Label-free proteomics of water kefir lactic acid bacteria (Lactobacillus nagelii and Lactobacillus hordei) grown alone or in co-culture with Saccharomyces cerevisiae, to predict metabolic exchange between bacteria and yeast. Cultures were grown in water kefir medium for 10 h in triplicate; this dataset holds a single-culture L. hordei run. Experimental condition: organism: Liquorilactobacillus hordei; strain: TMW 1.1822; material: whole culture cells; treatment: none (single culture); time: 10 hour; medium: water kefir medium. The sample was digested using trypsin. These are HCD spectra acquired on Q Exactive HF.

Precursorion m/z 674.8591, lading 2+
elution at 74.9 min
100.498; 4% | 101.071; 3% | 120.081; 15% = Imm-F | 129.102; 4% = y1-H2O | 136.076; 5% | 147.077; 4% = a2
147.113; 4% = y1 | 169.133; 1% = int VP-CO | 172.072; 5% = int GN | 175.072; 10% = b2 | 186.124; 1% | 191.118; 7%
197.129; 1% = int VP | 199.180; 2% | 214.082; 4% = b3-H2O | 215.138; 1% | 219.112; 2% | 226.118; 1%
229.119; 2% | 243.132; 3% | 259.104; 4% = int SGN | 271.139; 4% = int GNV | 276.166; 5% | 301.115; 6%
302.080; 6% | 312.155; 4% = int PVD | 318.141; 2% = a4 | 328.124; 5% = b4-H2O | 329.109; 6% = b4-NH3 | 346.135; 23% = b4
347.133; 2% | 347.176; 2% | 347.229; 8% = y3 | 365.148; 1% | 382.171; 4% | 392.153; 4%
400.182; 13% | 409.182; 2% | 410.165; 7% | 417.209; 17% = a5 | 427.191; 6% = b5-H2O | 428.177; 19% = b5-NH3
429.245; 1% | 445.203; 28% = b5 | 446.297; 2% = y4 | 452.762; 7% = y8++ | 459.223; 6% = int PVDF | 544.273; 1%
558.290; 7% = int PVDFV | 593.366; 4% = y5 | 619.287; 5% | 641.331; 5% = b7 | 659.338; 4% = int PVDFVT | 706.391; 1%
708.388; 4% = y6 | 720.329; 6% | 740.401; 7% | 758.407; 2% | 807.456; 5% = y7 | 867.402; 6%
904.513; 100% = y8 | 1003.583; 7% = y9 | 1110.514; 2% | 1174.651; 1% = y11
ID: SSGNVPVDFVTVK
ID confidence: confident, 99%
Not ruled out: n/a
Elemental formula: C60H97N15O20 | Monoisotopic mass: 1347.7034 Da | Mass error: +0.2 ppm | Backbone bonds with an ion: 9 of 12 | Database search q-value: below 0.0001 | From protein: Rqc2 homolog RqcH (rqcH, A0A3S6QP97) | Location: 517-529 | Protein's organism: Liquorilactobacillus hordei | Residues the ladder does not order: G3-N4, T11-V12